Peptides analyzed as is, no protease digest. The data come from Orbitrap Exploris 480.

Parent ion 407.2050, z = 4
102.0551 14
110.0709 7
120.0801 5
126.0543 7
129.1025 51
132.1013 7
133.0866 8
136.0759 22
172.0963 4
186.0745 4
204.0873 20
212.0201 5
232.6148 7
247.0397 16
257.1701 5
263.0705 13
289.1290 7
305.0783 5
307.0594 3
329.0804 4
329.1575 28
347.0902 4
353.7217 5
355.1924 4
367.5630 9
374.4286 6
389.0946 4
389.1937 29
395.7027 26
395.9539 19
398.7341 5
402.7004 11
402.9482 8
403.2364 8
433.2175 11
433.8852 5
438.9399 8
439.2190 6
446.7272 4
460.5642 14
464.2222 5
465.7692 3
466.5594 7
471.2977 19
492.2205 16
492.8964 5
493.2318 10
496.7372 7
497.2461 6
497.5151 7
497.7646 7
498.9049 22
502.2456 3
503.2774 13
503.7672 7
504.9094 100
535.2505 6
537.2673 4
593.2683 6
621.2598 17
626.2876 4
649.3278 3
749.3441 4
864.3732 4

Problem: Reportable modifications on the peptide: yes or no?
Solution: Yes. To report: carbamidomethylation on C10.

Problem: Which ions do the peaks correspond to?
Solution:
m/z 132.1013: y1 +L
m/z 535.2505: y4 +C[Carbamidomethyl]KD
m/z 439.2190: y7(2+) +DKV
m/z 503.2774: y8(2+) +K
m/z 649.3278: y10(2+) +YE
m/z 433.2175: y10(3+)
m/z 329.1575: b3 +GRD
m/z 492.2205: b4 +Y
m/z 621.2598: b5 +E
m/z 749.3441: b6 +K
m/z 864.3732: b7 +D
m/z 496.7372: b8(2+) +K
m/z 626.2876: b10(2+) +VC[Carbamidomethyl]
m/z 460.5642: b11(3+) +K
m/z 498.9049: b12(3+) +D
m/z 537.2673: b9-H2O(2+)
m/z 464.2222: a4
m/z 593.2683: a5
m/z 402.7004: precursor-H2O(4+)
m/z 402.9482: precursor-NH3(4+)
m/z 102.0551: imm(E)
m/z 136.0759: imm(Y)

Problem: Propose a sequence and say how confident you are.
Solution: GRDYEKDKVC[Carbamidomethyl]KDL (0.99)